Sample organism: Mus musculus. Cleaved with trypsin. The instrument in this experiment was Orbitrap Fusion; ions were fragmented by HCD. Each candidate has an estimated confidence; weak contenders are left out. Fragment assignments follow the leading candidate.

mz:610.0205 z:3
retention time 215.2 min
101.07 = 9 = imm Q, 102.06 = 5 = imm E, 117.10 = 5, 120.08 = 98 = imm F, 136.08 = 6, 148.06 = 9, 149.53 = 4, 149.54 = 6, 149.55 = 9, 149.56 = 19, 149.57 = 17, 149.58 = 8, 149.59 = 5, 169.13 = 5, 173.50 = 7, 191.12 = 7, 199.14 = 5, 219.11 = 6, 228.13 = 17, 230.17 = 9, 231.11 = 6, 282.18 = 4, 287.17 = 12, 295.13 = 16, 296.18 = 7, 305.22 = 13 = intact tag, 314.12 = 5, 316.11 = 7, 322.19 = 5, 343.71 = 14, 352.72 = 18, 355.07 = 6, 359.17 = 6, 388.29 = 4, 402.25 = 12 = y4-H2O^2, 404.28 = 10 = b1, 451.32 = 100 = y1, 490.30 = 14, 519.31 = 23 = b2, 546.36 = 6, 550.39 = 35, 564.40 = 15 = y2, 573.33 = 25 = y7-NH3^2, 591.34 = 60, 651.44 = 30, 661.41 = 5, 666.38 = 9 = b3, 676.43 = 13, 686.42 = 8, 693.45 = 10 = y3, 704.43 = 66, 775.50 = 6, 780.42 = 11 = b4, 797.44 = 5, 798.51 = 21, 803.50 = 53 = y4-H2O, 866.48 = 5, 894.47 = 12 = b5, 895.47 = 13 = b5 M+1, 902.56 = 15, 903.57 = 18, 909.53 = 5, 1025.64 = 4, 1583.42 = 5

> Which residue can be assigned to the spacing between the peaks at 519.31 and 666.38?
Difference 147.07, in line with phenylalanine (F) (residue mass 147.07).

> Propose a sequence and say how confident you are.
[TMTpro]-VDFNNLQELK[TMTpro]
How sure: firm

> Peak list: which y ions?
y1, y2 and y3.

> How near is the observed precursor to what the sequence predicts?
Compared with the calculated m/z (610.0202), the error amounts to +0.5 ppm.